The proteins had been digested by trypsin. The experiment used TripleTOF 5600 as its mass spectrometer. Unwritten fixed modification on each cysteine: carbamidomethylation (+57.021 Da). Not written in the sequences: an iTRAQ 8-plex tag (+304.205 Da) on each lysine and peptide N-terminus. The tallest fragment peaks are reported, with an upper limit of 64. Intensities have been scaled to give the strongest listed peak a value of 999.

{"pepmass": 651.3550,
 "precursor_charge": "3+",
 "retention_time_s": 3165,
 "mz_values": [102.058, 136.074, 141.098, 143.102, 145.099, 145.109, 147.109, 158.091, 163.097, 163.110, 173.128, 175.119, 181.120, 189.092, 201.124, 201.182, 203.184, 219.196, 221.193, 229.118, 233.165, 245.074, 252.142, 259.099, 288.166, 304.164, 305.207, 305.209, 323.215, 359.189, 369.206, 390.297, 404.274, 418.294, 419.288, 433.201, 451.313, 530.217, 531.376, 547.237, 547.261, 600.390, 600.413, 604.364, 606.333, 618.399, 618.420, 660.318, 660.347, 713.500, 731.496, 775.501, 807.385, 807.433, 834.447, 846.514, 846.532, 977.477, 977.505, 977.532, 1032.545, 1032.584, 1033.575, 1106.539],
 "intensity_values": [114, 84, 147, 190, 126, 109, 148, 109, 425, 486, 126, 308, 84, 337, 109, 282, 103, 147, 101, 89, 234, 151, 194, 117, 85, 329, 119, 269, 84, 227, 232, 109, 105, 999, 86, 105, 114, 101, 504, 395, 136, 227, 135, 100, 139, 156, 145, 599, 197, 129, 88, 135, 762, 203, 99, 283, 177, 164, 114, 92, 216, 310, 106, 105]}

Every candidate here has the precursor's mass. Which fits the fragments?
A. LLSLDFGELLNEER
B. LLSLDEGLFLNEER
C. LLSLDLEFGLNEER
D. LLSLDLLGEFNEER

Answer: B
Per candidate, the matched b and y ions number 10 for A, 13 for B, 10 for C and 10 for D.

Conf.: 0.99
Peak annotations:
- y1, 175.119
- y2, 304.164
- y3, 433.201
- y4, 547.237
- y6, 807.385
- y8, 977.505
- y9, 1106.539
- b1, 418.294
- b2, 531.376
- b3, 618.420
- b4, 731.496
- b5, 846.532
- b7, 1032.584
- y1-NH3, 158.091
- y4-NH3, 530.217
- b3-H2O, 600.413
- b4-H2O, 713.500
- a1, 390.297